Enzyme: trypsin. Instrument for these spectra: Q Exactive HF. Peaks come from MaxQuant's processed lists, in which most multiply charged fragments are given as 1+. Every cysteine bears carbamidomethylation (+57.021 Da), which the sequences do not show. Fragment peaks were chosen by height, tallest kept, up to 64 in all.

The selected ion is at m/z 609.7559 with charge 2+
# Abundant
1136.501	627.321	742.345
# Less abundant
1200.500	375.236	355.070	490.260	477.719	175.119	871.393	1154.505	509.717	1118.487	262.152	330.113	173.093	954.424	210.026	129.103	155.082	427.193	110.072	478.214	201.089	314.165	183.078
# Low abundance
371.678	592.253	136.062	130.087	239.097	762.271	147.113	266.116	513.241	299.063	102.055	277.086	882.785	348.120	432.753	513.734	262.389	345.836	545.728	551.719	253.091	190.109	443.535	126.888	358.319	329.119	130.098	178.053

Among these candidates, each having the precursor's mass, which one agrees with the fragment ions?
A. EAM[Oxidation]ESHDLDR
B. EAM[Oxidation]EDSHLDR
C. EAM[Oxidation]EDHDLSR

Chosen: C (EAM[Oxidation]EDHDLSR). For the b and y ions, the match counts are 7 for A, 9 for B and 12 for C.

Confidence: 99%
What each peak is:
175.119,y1
262.152,y2
375.236,y3
490.260,y4
627.321,y5
314.165,y5++
742.345,y6
371.678,y6++
871.393,y7
509.717,y8++
201.089,b2
348.120,b3
427.193,y7-H2O++
954.424,y8-CH4SO
477.719,y8-CH4SO++
183.078,b2-H2O
330.113,b3-H2O
102.055,a1
173.093,a2
253.091,internal-DH
277.086,internal-M[Oxidation]E
110.072,imm(H)